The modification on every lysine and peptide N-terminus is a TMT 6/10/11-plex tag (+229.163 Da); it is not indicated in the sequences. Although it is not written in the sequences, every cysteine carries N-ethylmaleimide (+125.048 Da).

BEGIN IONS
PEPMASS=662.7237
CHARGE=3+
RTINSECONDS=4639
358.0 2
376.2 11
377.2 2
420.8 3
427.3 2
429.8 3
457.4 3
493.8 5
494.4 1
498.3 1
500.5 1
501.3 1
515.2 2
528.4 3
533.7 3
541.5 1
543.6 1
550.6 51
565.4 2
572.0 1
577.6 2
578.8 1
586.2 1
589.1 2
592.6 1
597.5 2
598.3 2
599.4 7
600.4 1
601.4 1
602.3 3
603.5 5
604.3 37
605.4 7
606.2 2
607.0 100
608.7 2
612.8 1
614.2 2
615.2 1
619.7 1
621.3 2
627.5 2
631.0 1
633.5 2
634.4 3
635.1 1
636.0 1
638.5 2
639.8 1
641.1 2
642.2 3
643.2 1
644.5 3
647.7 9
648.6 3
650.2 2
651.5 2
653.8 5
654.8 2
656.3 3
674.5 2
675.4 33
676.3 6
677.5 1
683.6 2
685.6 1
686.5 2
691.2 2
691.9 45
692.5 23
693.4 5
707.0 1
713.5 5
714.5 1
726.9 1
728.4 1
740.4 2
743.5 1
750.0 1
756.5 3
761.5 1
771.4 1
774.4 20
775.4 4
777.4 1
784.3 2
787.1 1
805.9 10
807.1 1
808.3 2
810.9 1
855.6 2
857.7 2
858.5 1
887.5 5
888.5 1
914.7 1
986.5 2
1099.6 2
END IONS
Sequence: QVAASTAQLLVACK
Match probability: 0.99
Formula: C82[13C]8H154N20[15N]2O25S
Share of listed intensity explained: 68%
Peak labels:
607.0	b10++
550.6	b9++
691.9	b12++
604.3	y2
675.4	y3
774.4	y4
376.2	y1
805.9	b13++ or y13-H2O++
647.7	b11-H2O++
599.4	b4
605.4	y2 iso1
676.3	y3 iso1
887.5	y5
493.8	b8++
775.4	y4 iso1
528.4	b3
457.4	b2
429.8	b7++
377.2	y1 iso1
600.4	b4 iso1
888.5	y5 iso1

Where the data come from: Organism of origin: Mus musculus. Protease: trypsin. Instrument: LTQ Orbitrap Velos, CID. The fragment scans are low resolution (about ±0.5 m/z).